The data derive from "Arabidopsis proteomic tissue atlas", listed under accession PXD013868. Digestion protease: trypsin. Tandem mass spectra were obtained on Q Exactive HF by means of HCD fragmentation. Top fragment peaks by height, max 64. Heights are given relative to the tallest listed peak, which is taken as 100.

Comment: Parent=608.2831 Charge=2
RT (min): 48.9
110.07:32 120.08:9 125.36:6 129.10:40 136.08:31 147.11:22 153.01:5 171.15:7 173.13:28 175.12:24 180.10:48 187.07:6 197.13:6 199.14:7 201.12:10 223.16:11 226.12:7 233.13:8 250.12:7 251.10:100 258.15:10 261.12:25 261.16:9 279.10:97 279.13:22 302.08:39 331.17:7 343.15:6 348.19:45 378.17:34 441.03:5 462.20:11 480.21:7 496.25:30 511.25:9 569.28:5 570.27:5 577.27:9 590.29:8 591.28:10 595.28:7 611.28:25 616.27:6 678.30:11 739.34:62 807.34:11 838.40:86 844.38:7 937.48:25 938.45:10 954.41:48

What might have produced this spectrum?
- DYVVQDYGTR (0.99)

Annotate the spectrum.
136.08 = Imm-Y, 171.15 = VV-CO internal, 175.12 = y1, 199.14 = VV internal, 251.10 = a2, 279.10 = b2, 378.17 = b3, 496.25 = y4, 611.28 = y5, 739.34 = y6, 838.40 = y7, 937.48 = y8

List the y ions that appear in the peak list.
y1, y4, y5, y6, y7 and y8.